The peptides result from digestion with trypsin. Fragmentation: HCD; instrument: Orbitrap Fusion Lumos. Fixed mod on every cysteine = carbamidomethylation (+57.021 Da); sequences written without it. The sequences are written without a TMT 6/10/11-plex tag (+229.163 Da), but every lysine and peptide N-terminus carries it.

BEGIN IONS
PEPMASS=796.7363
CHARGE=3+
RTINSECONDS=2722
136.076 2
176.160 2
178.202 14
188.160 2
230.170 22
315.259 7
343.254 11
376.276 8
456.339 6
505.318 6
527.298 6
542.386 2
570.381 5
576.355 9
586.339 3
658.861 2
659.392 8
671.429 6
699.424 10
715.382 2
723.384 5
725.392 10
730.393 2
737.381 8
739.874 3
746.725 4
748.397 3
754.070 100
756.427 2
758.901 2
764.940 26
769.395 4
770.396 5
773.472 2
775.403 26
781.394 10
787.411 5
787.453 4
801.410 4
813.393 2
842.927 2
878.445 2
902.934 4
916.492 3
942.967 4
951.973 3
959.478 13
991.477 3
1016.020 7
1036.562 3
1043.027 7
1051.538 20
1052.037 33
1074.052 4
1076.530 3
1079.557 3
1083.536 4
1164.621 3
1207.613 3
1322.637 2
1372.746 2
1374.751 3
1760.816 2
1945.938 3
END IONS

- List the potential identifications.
  * ILNEM[+15.9949]RDQYEQM[+15.9949]AEK | 0.99

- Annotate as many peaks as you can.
  136.076	imm Y
230.170	whole tag
315.259	a1
343.254	b1
376.276	y1
456.339	b2
505.318	y2
542.386	a3
570.381	b3
576.355	y3
659.392	y4-CH4SO
671.429	a4
699.424	b4
723.384	y4
775.403	parent-CH4SO+++
787.453	y5-CH4SO
916.492	y6-CH4SO
1079.557	y7-CH4SO
1207.613	y8-CH4SO
1322.637	y9-CH4SO

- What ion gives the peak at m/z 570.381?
  It is b3 at m/z 570.381: the first 3 residues (ILN), charge 1+.